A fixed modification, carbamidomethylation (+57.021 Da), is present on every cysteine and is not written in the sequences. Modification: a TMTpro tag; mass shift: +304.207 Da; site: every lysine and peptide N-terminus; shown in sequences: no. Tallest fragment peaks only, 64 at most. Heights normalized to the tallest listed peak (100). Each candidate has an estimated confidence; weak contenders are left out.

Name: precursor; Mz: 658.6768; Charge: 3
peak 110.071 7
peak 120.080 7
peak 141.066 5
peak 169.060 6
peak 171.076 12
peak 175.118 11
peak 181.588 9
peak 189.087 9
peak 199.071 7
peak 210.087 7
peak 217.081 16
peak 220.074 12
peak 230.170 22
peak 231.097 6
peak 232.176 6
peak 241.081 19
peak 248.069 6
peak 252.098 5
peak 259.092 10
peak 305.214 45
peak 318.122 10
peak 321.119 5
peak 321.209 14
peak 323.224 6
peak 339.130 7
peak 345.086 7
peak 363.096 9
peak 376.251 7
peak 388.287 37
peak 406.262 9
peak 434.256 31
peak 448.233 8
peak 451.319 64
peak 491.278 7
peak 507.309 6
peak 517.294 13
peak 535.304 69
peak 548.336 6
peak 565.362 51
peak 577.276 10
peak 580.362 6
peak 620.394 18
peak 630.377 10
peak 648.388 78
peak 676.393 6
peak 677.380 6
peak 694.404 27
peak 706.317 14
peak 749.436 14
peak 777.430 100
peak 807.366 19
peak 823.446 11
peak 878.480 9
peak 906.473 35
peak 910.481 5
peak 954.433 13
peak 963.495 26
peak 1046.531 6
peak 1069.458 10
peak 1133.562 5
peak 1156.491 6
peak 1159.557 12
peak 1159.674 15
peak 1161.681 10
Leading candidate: ETLEEGTSEENK
Confidence: 0.99
Chemical formula: C70[13C]14H138N16[15N]4O33
Mass error: -0.0 ppm
Matched intensity: 69%
Bond coverage: 11 of 11
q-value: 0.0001
Taxon: Mus musculus
Precursor neutral mass: 1973.009 Da
Residues whose order the peaks leave open: none
Ion assignments: 171.076 (int. TS-H2O); 189.087 (int. TS); 199.071 (int. SE-H2O); 217.081 (int. SE); 231.097 (int. EE-CO); 241.081 (int. EE-H2O); 259.092 (int. EE); 305.214 (tag ion); 406.262 (a1); 434.256 (b1); 451.319 (y1); 507.309 (a2); 517.294 (b2-H2O); 535.304 (b2); 548.336 (y2-NH3); 565.362 (y2); 620.394 (a3); 630.377 (b3-H2O); 648.388 (b3); 676.393 (y3-H2O); 677.380 (y3-NH3); 694.404 (y3); 749.436 (a4); 777.430 (b4); 823.446 (y4); 878.480 (a5); 906.473 (b5); 910.481 (y5); 963.495 (b6); 1046.531 (b7-H2O); 1133.562 (b8-H2O)

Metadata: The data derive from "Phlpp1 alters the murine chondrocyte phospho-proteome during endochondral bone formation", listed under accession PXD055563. Sample origin: Mus musculus. Recorded for this sample: material: chondrocytes; extract: total protein (unenriched); fraction: 07. Protease: trypsin. Instrument of acquisition: Orbitrap Fusion Lumos.